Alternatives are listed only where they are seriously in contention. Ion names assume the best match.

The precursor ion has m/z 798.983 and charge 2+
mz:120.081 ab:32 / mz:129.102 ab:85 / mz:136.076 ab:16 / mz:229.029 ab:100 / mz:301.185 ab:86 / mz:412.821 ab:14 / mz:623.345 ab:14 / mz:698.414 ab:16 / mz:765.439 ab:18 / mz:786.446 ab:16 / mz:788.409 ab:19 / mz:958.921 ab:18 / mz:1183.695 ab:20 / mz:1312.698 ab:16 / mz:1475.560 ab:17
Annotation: y_3 at 301.185 | b_6 at 698.414 | b_11 at 1183.695 | y_1-18 at 129.102
Candidate sequences:
#1 KEVDILISTALIPGK (about even, 60%)
#2 none of these (about even, 40%)

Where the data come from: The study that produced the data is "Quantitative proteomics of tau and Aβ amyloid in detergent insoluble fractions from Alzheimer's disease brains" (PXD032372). Species of origin: Homo sapiens. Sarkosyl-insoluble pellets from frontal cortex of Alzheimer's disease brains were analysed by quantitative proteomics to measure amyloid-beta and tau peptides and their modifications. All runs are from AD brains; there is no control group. The sample: material: frontal cortex; clinical group: Alzheimer's disease. Proteins were cut into peptides with Lys-N. MS2 spectra: HCD, acquired on Orbitrap Eclipse.